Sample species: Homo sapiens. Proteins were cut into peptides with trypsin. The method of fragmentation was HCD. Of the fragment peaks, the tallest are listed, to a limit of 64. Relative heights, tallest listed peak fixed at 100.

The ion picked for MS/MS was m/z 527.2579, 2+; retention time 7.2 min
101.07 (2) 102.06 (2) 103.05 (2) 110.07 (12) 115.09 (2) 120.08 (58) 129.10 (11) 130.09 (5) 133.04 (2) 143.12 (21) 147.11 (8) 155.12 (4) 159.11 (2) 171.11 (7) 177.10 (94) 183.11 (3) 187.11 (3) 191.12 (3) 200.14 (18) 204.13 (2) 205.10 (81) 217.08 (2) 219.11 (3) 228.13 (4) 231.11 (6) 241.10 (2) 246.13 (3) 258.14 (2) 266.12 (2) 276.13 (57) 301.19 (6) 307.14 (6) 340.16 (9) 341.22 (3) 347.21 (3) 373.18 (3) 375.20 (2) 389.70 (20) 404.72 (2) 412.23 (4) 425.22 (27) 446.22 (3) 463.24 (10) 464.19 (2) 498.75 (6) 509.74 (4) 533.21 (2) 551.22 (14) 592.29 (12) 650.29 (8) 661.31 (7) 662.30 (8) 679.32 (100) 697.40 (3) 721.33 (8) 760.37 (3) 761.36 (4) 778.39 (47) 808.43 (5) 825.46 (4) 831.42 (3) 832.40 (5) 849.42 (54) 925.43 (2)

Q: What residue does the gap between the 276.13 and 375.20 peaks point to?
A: It works out to 99.07, which fits valine (V) (residue mass 99.07).

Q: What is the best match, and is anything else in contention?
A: GFAVSERC[Carbamidomethyl]K
Confidence: 0.90
Alternatives: -

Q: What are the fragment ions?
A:
mz,ion
102.06,E immonium
120.08,F immonium
129.10,y1-H2O
130.09,y1-NH3
133.04,C(cam) immonium
143.12,int(AV-CO)
147.11,y1
159.11,int(VS-CO)
171.11,int(AV)
177.10,a2
187.11,int(VS)
191.12,int(FA-CO)
205.10,b2
217.08,int(SE)
219.11,int(FA)
258.14,int(AVS)
276.13,b3
307.14,y2
340.16,y5²⁺
347.21,a4
375.20,b4
389.70,y6²⁺
425.22,y7²⁺
446.22,y3-NH3
463.24,y3
498.75,y8²⁺
533.21,int(SERC[Carbamidomethyl])
592.29,y4
661.31,y5-H2O
662.30,y5-NH3
679.32,y5
761.36,y6-NH3
778.39,y6
831.42,y7-H2O
832.40,y7-NH3
849.42,y7

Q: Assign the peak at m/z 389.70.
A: m/z 389.70 is assigned as y6²⁺, that is, the last 6 residues (VSERCK), charge 2+.

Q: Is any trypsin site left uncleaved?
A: 1; cleavage was missed after R7.

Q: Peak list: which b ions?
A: b2, b3 and b4.

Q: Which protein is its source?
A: Isochorismatase domain-containing protein 1 (ISOC1, Q96CN7), residues 86 to 94.